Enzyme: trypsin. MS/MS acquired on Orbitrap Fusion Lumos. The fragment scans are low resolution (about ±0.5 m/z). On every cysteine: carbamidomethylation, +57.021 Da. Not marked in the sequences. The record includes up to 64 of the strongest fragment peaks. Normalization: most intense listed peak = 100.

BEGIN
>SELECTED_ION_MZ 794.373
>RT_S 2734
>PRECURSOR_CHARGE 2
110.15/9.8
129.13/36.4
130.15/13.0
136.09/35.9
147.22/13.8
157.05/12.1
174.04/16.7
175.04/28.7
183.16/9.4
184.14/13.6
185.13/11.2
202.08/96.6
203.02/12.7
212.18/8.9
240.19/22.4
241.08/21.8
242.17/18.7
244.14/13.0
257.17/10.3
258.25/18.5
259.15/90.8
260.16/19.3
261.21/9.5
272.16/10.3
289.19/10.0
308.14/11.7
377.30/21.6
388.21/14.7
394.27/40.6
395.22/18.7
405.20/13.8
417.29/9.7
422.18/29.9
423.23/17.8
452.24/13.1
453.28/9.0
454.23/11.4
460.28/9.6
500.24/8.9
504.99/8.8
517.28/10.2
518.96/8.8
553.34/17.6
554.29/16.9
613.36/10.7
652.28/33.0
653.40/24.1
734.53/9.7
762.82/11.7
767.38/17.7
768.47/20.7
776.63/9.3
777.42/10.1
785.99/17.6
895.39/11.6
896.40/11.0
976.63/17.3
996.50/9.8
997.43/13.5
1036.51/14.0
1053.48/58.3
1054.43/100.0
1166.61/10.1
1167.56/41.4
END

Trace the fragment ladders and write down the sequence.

The precursor ion at m/z 794.373 carries charge 2+, so its neutral mass is 1586.731 Da.

y series from the C-terminal end, starting value H2O + H+ (19.018):
y1 175.04: +156.02 = R
y2 289.19: +114.15 = N
y3 452.24: +163.05 = Y
y4 553.34: +101.10 = T
y5 652.28: +98.94 = V
y6 767.38: +115.10 = D
y7 895.39: +128.01 = K/Q
y8 996.50: +101.11 = T
y9 1053.48: +56.98 = G
y10 1166.61: +113.13 = L/I
From the last y ion to the intact peptide (MH+): 421.13 = an open gap

b ions, from the N-terminus, starting at a proton (1.007):
b2 202.08: +201.07 = a gap that may be N + S (this step gives no order)
b3 259.15: +57.07 = G
b4 422.18: +163.03 = Y

Combined: [gap 201.07]GYLGT(K/Q)DVTYNR. These steps give only the mass of each gap. I and L are not distinguished.

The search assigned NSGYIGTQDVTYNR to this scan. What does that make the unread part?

201.07: NS, 201.075 by calculation
Calculated mass 1586.732 Da; observed 1586.731 Da.

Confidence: 99%
Peaks accounted for: immonium Y at 136.09; y1-H2O at 157.05; a2 at 174.04; y1 at 175.04; b2-H2O at 184.14; b2 at 202.08; b3 at 259.15; y2-NH3 at 272.16; y2 at 289.19; a4 at 394.27; b4-NH3 at 405.20; b4 at 422.18; y3 at 452.24; b5-H2O at 517.28; y4 at 553.34; y5 at 652.28; y6 at 767.38; y7 at 895.39; y8 at 996.50; y9-NH3 at 1036.51; y9 at 1053.48; y10 at 1166.61